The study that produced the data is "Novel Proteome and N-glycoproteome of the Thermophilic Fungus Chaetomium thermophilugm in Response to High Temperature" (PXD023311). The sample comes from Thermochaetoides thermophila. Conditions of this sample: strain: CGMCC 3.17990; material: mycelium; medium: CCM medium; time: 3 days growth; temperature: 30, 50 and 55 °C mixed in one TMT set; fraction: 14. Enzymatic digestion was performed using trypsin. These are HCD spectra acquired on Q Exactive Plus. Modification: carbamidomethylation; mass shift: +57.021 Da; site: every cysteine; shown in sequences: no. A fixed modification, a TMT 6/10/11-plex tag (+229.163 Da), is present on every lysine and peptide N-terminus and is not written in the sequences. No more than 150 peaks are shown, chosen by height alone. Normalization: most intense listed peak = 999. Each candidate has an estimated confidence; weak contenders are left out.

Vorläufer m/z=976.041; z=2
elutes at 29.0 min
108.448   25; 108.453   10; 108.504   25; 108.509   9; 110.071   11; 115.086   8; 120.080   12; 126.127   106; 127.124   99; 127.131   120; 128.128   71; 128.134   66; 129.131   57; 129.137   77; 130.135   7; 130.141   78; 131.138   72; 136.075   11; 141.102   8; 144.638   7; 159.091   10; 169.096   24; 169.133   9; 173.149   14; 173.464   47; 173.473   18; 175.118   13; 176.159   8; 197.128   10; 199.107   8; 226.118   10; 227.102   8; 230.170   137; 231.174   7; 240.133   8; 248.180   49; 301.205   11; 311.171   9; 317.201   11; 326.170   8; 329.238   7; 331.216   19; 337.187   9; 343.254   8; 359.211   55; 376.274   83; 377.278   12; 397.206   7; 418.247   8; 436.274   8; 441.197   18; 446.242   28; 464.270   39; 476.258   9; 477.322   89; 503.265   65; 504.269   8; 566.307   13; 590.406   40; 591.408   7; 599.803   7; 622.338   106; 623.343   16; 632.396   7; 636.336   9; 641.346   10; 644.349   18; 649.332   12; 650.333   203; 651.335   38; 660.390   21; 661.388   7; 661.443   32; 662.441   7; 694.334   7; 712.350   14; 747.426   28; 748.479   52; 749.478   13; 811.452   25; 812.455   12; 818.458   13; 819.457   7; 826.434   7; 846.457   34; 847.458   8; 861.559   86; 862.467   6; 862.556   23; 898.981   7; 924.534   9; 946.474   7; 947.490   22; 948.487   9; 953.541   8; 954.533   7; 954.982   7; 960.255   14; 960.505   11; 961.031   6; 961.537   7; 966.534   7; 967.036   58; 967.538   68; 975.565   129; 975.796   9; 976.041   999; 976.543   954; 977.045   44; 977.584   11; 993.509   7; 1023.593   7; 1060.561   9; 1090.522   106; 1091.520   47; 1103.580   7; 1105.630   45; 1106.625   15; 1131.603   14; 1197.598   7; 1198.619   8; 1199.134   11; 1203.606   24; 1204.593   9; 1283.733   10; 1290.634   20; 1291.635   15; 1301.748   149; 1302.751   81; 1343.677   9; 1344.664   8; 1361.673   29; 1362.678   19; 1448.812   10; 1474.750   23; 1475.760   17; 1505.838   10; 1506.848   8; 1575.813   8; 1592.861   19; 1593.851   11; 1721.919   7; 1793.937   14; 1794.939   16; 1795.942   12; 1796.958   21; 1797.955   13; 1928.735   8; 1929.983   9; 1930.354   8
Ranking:
1. ESGFPVEDISAITK [very high, 99%]
Mods: only the fixed ones
Monoisotopic mass: 1950.0716 Da
Share of listed intensity explained: 81%
Bonds covered: 11 of 13
Protein: Putative bifunctional purine biosynthesis protein (CTHT_0057880, G0SCN7)
Protein positions: 43-56
Neutral mass: 1950.067 Da
Order taken from the database: P5-V6, E7-D8
Peak annotations:
120.080,immonium F
126.127,reporter ion
127.124,reporter ion
127.131,reporter ion
128.128,reporter ion
128.134,reporter ion
129.131,reporter ion
129.137,reporter ion
130.135,reporter ion
130.141,reporter ion
131.138,reporter ion
169.133,int. PV-28
197.128,int. PV
230.170,tag ion
231.174,tag ion+i
326.170,int. PVE
331.216,a(1)
359.211,b(1)
376.274,y(1)
377.278,y(1)+i
418.247,a(2)
441.197,int. PVED
446.242,b(2)
477.322,y(2)
503.265,b(3)
504.269,b(3)+i
590.406,y(3)
591.408,y(3)+i
622.338,a(4)
623.343,a(4)+i
650.333,b(4)
651.335,b(4)+i
661.443,y(4)
662.441,y(4)+i
748.479,y(5)
749.478,y(5)+i
818.458,a(6)
819.457,a(6)+i
846.457,b(6)
847.458,b(6)+i
861.559,y(6)
862.556,y(6)+i
967.036,p-18(2+)
967.538,p-18(2+)+i
976.041,p(2+)
976.543,p(2+)+i
977.045,p(2+)+2i
1090.522,b(8)
1091.520,b(8)+i
1105.630,y(8)
1106.625,y(8)+i
1203.606,b(9)
1283.733,y(10)-18
1290.634,b(10)
1291.635,b(10)+i
1301.748,y(10)
1302.751,y(10)+i
1361.673,b(11)
1362.678,b(11)+i
1448.812,y(11)
1474.750,b(12)
1475.760,b(12)+i
1505.838,y(12)
1506.848,y(12)+i
1575.813,b(13)
1592.861,y(13)
1593.851,y(13)+i